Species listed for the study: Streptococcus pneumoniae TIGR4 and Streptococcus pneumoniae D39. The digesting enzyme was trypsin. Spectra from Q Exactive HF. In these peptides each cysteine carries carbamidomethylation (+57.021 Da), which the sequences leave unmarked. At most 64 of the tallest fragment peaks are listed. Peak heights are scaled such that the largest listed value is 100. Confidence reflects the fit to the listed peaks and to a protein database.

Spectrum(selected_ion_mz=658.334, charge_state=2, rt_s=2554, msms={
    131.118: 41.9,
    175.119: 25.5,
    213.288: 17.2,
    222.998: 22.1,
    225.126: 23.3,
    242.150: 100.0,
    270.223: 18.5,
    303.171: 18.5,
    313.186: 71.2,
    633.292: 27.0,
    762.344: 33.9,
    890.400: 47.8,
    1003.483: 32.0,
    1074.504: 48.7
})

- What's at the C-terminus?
  Arginine, R.

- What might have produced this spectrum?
  1. LQALQESNEQR (0.99)

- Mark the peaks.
  175.119 → y1
225.126 → b2-17
242.150 → b2
313.186 → b3
633.292 → y5
762.344 → y6
890.400 → y7
1003.483 → y8
1074.504 → y9

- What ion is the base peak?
  For m/z 242.150, the assignment is b2: the first 2 residues (LQ), charge 1+.

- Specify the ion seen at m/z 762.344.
  For m/z 762.344, the assignment is y6: the last 6 residues (ESNEQR), charge 1+.

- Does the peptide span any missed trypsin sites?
  Zero.